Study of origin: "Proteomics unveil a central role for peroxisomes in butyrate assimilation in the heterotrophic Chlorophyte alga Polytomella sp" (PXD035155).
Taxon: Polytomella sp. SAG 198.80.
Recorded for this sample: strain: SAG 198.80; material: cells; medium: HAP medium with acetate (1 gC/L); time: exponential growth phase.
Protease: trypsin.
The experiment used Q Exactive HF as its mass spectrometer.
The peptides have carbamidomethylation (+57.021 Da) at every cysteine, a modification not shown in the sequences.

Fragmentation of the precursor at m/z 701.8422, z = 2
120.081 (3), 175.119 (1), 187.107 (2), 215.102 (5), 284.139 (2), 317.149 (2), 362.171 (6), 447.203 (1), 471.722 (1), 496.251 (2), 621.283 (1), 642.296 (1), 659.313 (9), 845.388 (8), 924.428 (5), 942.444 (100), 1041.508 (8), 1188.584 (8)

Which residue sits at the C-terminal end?
Residue: arginine (R).

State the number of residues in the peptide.
Length: 11 residues.

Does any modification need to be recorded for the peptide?
No.

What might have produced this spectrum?
DVFVPWYSAYR
Probability correct: 99%
Not ruled out: nothing close

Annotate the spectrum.
120.081 is imm(F); 175.119 is y1; 187.107 is a2; 215.102 is b2; 284.139 is internal PW; 362.171 is b3; 447.203 is internal PWY; 471.722 is y7²⁺; 496.251 is y4; 659.313 is y5; 845.388 is y6; 924.428 is y7-H2O; 942.444 is y7; 1041.508 is y8; 1188.584 is y9

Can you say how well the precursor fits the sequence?
The computed m/z is 701.8431; the error is therefore -1.3 ppm.